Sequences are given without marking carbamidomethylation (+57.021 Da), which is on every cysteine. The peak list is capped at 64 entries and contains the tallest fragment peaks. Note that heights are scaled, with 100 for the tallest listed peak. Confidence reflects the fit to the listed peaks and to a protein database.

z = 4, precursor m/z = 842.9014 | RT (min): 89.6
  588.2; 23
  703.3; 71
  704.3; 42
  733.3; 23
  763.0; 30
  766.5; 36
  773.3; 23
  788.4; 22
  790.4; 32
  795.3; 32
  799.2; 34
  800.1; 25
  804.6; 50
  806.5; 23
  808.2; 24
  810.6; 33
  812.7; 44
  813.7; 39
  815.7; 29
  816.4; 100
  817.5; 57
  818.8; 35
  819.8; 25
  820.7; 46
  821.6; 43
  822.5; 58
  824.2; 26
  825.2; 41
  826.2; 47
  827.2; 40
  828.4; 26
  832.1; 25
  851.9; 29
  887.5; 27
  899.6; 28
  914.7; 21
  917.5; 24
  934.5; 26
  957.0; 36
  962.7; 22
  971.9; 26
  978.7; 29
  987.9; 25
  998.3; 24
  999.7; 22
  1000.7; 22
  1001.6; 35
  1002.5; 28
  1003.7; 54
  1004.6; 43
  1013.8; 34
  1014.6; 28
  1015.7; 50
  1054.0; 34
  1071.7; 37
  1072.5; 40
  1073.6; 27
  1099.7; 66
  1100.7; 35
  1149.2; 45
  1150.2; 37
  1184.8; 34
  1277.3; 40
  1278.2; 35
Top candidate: VGPDTERIYDDDFFQNLDGVANALDNIDAR, 90%
Modifications: none
Theoretical neutral mass: 3367.5593 Da
Bonds covered: 9 of 29
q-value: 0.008
From protein: Ubiquitin-like modifier-activating enzyme 1 (Uba1, Q02053)
Position in protein: 552-581
Taxon: Mus musculus
Measured neutral mass: 3367.576 Da
Order taken from the database: V1-N16, D18-G19, N26-R30
Fragment assignments: 588.2 is y5; 703.3 is y6; 816.4 is y7; 887.5 is y8; 1001.6 is y9; 1072.5 is y10; 957.0 is b16 2+; 1013.8 is b17 2+; 1099.7 is b19 2+; 1149.2 is b20 2+; 1184.8 is b21 2+; 1277.3 is b23 2+; 704.3 is y6 M+1; 817.5 is y7 M+1; 1002.5 is y9 M+1; 1073.6 is y10 M+1

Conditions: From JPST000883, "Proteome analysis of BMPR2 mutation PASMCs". The analysed material came from Mus musculus. Recorded for this sample: material: pulmonary artery smooth muscle cells; treatment: hypoxia. Proteolysis: trypsin. Instrument for these spectra: Orbitrap Fusion ETD. The fragment scans are low resolution (about ±0.5 m/z).